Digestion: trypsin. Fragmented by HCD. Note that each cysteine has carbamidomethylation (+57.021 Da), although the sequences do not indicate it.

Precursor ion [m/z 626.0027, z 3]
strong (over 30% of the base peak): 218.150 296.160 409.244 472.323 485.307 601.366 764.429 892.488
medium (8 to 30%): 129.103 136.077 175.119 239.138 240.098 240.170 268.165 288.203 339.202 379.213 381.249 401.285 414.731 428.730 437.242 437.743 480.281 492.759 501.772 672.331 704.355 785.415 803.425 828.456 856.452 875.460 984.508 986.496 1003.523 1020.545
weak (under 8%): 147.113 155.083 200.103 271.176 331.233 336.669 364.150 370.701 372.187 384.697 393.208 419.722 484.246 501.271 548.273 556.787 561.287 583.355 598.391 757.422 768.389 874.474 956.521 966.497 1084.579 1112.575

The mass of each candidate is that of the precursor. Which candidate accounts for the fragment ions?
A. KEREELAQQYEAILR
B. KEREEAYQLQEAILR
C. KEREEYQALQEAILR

A. Count the b and y ions that match: 18 for A, 8 for B and 7 for C.

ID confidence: 0.99
Assignments:
* 175.119 = y1
* 288.203 = y2
* 401.285 = y3
* 472.323 = y4
* 601.366 = y5
* 764.429 = y6
* 892.488 = y7
* 1020.545 = y8
* 672.331 = b5
* 336.669 = b5++
* 785.415 = b6
* 393.208 = b6++
* 856.452 = b7
* 428.730 = b7++
* 984.508 = b8
* 492.759 = b8++
* 1112.575 = b9
* 556.787 = b9++
* 271.176 = y2-NH3
* 583.355 = y5-H2O
* 874.474 = y7-H2O
* 875.460 = y7-NH3
* 437.743 = y7-H2O++
* 1003.523 = y8-NH3
* 501.772 = y8-H2O++
* 768.389 = b6-NH3
* 384.697 = b6-NH3++
* 419.722 = b7-H2O++
* 966.497 = b8-H2O
* 484.246 = b8-NH3++
* 548.273 = b9-NH3++
* 757.422 = a6
* 828.456 = a7
* 956.521 = a8
* 1084.579 = a9
* 200.103 = internal-AQ
* 364.150 = internal-YEA
* 136.077 = immonium Y